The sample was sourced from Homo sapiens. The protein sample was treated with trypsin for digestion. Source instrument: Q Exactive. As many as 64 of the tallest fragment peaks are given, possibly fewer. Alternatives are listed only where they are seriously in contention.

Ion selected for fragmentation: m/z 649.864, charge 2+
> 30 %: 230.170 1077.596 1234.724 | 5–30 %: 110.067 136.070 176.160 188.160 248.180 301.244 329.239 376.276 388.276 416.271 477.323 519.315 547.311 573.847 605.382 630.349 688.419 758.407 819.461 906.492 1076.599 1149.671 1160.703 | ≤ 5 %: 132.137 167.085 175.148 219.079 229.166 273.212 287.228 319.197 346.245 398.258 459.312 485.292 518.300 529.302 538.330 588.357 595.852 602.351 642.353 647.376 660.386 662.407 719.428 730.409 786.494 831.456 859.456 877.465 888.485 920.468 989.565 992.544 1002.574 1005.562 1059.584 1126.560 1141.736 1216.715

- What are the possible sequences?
  (tmt)-VSMM(ox)QTK(tmt) (firm)

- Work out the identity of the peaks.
  m/z 230.170: tag ion
m/z 301.244: a1
m/z 329.239: b1
m/z 376.276: y1
m/z 388.276: a2
m/z 398.258: b2-H2O
m/z 416.271: b2
m/z 459.312: y2-H2O
m/z 477.323: y2
m/z 519.315: a3
m/z 529.302: b3-H2O
m/z 547.311: b3
m/z 588.357: y3-NH3
m/z 605.382: y3
m/z 630.349: b4-CH4SO
m/z 688.419: y4-CH4SO
m/z 758.407: b5-CH4SO
m/z 819.461: y5-CH4SO
m/z 859.456: b6-CH4SO
m/z 906.492: y6-CH4SO

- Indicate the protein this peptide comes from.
  Heparin cofactor 2 (SERPIND1, P05546), residues 323 to 329.

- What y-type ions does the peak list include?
  y1, y2 and y3.